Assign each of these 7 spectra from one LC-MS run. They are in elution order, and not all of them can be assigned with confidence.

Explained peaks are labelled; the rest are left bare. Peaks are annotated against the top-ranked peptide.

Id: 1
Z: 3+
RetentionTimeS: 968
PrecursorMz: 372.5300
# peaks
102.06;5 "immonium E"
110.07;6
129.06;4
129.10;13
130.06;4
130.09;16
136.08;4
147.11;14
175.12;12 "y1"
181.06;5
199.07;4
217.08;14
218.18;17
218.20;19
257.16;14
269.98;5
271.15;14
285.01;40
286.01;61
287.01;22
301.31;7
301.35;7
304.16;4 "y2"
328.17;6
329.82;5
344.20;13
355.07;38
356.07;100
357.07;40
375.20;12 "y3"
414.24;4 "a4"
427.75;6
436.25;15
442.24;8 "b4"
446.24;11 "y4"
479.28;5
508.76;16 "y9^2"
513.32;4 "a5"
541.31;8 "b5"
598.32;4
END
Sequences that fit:
1) VDRAVEAAER [90%]
PTMs: none | Bond coverage: 7 of 9 | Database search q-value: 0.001 | Protein match: Junctophilin-3 (Jph3, Q9ET77) | Observed mass: 1114.568 Da

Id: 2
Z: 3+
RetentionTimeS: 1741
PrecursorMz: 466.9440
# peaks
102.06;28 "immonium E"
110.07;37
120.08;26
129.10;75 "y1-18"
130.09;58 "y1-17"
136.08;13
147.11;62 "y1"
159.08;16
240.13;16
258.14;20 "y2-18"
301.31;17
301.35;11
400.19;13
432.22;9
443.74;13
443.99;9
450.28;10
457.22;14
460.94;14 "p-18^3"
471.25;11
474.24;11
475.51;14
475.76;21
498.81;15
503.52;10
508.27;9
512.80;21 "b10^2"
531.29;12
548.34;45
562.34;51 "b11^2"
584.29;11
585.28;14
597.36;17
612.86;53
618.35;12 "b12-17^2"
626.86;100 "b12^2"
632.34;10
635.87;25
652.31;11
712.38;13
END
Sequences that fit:
1) QGRSGLIRGVVEK [90%]
PTMs: none | Bond coverage: 3 of 12 | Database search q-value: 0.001 | Observed mass: 1397.810 Da

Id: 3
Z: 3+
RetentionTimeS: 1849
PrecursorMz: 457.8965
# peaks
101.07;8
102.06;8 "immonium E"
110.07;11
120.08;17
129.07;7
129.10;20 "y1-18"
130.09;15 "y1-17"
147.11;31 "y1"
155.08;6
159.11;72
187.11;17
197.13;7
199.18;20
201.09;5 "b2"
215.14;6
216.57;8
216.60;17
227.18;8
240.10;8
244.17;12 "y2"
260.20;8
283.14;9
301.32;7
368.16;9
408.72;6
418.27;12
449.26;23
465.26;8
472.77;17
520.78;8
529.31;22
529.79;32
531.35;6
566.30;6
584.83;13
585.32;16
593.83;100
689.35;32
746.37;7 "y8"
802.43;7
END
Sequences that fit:
1) AEAPGTVSSAAEGPK [90%]
PTMs: none | Bond coverage: 4 of 14 | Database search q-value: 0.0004 | Protein match: NudC domain-containing protein 3 (Nudcd3, Q8R1N4) | Observed mass: 1370.668 Da

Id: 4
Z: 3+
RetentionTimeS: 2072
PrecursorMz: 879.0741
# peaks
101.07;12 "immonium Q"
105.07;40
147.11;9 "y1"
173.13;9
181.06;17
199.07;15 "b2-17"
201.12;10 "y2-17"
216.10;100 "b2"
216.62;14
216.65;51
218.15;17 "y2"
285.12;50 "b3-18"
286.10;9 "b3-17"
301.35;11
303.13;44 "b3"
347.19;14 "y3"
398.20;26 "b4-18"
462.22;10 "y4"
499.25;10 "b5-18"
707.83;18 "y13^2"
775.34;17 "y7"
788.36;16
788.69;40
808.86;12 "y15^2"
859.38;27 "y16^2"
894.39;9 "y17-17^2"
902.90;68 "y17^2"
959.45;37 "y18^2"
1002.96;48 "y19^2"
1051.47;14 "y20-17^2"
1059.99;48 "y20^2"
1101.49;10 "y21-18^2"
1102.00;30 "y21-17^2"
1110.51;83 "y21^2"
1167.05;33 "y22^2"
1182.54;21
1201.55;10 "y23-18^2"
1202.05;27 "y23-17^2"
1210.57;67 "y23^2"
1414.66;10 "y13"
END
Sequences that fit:
1) SQSLTNSLSTSDTSHRGTPSEDEAK [99%]
PTMs: none | Bond coverage: 15 of 24 | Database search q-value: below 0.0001 | Protein match: Synapsin-3 (Syn3, Q8JZP2) | Observed mass: 2634.200 Da

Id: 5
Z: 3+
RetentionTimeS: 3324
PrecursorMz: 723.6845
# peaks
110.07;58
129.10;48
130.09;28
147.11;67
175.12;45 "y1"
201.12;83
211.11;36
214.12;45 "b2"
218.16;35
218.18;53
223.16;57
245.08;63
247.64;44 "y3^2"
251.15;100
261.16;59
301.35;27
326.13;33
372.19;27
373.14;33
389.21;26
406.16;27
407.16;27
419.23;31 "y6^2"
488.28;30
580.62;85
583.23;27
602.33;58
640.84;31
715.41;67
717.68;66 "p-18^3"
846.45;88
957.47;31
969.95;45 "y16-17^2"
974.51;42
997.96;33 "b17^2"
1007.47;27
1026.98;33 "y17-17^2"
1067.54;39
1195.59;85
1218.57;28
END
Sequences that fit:
1) VNTDAMRSAQEEITEYRR [60%]
Observed mass: 2168.032 Da
Further peaks fit a co-eluting peptide: EVDEQMLNVQNK, charge 2, m/z 723.85; its peaks: y1 147.11, y2 261.16, y3 389.21, y4 488.28, y5 602.33, y6 715.41, y7 846.45, y8 974.51, y10 1218.57

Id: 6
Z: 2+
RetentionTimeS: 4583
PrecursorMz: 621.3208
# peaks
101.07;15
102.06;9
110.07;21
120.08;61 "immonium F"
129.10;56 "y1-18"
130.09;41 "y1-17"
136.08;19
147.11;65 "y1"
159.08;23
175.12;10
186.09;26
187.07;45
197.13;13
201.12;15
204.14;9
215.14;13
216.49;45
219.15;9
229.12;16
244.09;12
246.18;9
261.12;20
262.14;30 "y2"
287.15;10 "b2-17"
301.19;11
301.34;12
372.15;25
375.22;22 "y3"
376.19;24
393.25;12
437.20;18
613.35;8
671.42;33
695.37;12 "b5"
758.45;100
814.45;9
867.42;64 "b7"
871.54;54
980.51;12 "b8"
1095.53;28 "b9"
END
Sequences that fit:
1) FRMFIGDLDK [90%]
PTMs: none | Bond coverage: 4 of 9 | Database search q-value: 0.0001 | Protein match: Protein Shroom2 (Shroom2, A2ALU4) | Observed mass: 1240.627 Da
Further peaks fit a co-eluting peptide: DAGQISGLNVLR, charge 2, m/z 621.84; its peaks: y1 175.12, b2 187.07, b3 244.09, b4 372.15, y6 671.42, y7 758.45, y8 871.54

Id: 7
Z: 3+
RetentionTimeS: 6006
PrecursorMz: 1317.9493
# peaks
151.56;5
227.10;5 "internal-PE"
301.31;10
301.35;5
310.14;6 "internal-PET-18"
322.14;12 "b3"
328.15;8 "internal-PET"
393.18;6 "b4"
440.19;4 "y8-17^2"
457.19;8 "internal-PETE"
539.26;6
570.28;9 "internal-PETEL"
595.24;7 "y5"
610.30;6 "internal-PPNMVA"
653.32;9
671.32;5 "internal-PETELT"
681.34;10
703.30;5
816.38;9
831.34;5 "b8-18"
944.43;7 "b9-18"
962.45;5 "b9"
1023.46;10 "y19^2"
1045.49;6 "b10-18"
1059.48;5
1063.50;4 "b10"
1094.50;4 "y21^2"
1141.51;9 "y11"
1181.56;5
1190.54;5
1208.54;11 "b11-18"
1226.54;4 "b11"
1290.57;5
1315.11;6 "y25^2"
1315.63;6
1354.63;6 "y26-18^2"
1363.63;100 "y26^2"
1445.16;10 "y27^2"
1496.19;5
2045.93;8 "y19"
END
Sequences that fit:
1) TYGAPETELTYPPNMVAAPLAEEEHVSSATSITECDK [90%]
PTMs: none | Bond coverage: 10 of 36 | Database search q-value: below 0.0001 | Protein match: Microtubule-associated protein 1A (Map1a, Q9QYR6) | Observed mass: 3950.826 Da

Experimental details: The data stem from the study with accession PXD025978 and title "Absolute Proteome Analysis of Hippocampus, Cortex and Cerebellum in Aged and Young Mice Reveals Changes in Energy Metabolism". The analysed material came from Mus musculus. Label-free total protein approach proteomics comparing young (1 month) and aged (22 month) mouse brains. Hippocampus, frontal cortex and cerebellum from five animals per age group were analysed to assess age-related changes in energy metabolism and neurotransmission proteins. The sample: strain: C57BL/10J; extract: SDS lysate, MED FASP LysC and trypsin digest. The digest was prepared with trypsin. Mass spectrometer: Q Exactive HF. Fragmentation method: HCD.